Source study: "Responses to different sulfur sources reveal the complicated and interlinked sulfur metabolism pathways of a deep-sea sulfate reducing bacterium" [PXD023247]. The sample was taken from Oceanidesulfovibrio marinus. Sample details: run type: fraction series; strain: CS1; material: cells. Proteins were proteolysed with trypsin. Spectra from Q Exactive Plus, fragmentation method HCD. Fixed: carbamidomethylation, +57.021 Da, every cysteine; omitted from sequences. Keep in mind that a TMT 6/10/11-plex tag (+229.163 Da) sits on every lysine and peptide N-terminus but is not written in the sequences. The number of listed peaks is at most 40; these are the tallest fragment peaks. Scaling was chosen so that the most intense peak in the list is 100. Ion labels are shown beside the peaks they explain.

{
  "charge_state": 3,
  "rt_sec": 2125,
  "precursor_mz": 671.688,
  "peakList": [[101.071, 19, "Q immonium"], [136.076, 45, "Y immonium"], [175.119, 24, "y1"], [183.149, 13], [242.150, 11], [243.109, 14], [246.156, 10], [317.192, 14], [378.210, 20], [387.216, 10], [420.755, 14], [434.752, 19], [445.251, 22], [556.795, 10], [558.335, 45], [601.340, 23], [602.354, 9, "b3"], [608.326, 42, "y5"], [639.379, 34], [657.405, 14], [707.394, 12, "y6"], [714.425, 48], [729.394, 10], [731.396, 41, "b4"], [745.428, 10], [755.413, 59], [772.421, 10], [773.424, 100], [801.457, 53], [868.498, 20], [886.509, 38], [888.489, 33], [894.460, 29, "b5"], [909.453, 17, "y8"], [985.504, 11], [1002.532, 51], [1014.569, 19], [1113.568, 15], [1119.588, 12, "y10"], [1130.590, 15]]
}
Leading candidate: IMQEYPLSDVPQAHR
Probability: 99%
Other contenders: none
Molecular formula: C86[13C]4H142N23[15N]O26S; Theoretical neutral mass: 2012.0352 Da; Share of listed intensity explained: 25%; Bond coverage: 7 of 14
Probable second peptide in the scan: LEELSYK, 2+, precursor 670.40. Ions: b3 601.340, b4 714.425, b5 801.457, y5 868.498